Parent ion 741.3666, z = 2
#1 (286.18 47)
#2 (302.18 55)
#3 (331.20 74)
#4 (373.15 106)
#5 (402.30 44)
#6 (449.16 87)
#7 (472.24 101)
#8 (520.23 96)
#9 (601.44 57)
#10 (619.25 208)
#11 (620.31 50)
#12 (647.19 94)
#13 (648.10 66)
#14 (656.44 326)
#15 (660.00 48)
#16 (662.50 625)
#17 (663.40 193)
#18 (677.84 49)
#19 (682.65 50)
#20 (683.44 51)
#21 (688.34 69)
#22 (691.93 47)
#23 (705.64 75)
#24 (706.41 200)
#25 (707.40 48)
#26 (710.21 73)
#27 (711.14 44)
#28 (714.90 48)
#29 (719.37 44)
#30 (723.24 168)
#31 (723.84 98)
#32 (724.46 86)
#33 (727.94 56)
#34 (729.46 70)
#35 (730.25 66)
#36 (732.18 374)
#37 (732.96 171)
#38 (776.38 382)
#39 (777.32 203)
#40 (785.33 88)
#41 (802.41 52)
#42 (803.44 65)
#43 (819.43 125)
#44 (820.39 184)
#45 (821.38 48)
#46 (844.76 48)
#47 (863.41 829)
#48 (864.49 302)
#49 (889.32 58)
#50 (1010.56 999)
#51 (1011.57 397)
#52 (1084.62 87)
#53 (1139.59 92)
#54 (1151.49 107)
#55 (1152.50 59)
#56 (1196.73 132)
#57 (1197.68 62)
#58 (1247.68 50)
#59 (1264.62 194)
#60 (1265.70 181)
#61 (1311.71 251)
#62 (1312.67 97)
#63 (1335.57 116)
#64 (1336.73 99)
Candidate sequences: {"AVDGEFSNPYALAK": 0.99}
Mods: none; Precursor error: -0.8 ppm; Bond coverage: 11 of 13; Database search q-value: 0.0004; Precursor neutral mass: 1480.719 Da; Order not fixed by the main ion series: A1-V2, P9-Y10
Matched peaks: y3 +LAK 331.20; y4 +A 402.30; y6 +PY 662.50; y7 +N 776.38; y8 +S 863.41; y9 +F 1010.56; y10 +E 1139.59; y11 +G 1196.73; y12 +D 1311.71; y12^2 656.44; b3 +AVD 286.18; b5 +GE 472.24; b6 +F 619.25; b7 +S 706.41; b8 +N 820.39; b11 +PYA 1151.49; b12 +L 1264.62; b13 +A 1335.57; b6-H2O 601.44; b7-H2O 688.34; b8-H2O 802.41; b8-NH3 803.44; b12-NH3 1247.68; p-H2O^2 732.18; b6 iso1 620.31; y6 iso1 663.40; b7 iso1 707.40; y7 iso1 777.32; b8 iso1 821.38; y8 iso1 864.49; y9 iso1 1011.57; b11 iso1 1152.50; y11 iso1 1197.68; b12 iso1 1265.70; y12 iso1 1312.67; b13 iso1 1336.73

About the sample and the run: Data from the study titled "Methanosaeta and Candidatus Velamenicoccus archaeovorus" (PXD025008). Sample conditions: run type: fraction series; organism: Methanosaeta and Candidatus Velamenicoccus archaeovorus (enrichment culture); material: cells; medium: methanogenic medium with limonene as carbon source; fraction: gel slice 01. The proteins were cleaved with trypsin. How were the spectra acquired? On LTQ Orbitrap Velos, using CID. Low-resolution MS/MS; allow 0.5 m/z on fragment masses.